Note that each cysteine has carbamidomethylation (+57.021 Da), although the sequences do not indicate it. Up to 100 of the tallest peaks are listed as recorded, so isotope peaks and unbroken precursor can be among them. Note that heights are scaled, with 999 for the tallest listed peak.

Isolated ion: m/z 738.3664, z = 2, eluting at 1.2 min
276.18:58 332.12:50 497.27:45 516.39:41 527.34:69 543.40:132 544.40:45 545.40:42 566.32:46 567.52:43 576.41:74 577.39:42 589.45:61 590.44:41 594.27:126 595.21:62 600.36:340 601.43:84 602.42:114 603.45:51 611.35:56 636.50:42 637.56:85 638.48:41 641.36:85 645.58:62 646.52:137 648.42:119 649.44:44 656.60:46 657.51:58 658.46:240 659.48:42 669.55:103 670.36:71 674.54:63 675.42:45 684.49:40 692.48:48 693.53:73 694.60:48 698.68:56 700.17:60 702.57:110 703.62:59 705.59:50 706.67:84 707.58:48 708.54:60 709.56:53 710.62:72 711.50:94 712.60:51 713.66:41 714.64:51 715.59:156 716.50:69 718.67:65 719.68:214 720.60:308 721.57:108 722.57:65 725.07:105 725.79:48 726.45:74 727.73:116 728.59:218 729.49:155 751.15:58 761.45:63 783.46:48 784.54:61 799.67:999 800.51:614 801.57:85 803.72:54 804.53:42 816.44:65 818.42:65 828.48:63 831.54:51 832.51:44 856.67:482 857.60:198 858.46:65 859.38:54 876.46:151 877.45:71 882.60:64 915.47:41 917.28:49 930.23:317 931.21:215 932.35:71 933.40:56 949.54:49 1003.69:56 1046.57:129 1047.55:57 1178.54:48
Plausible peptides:
1. ALLNDMW(diox)GPGLTR, 90%
Formula: C64H102N18O20S; Matched intensity: 18%; Cleavages seen: 7 of 12; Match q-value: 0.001; Order not shown by the fragments: A1-L2, N4-D5, P9-L11, T12-R13
Annotated peaks: y2 276.18 | b5 527.34 | y5 543.40 | y5 M+1 544.40 | y6 600.36 | y6 M+1 601.43 | y11-H2O²⁺ 637.56 | b6-NH3 641.36 | y11²⁺ 646.52 | b6 658.46 | b6 M+1 659.48 | y7 818.42 | b7 876.46 | b7 M+1 877.45 | b8-H2O 915.47 | y8 949.54 | y9-H2O 1046.57 | y10 1178.54

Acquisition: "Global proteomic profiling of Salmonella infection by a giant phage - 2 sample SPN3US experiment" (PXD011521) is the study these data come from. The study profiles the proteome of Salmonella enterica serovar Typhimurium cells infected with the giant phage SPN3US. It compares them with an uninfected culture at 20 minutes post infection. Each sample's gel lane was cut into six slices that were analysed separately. Digestion of the proteins employed trypsin. Mass spectrometer: LTQ Orbitrap Velos. Fragment tolerance: 0.5 m/z.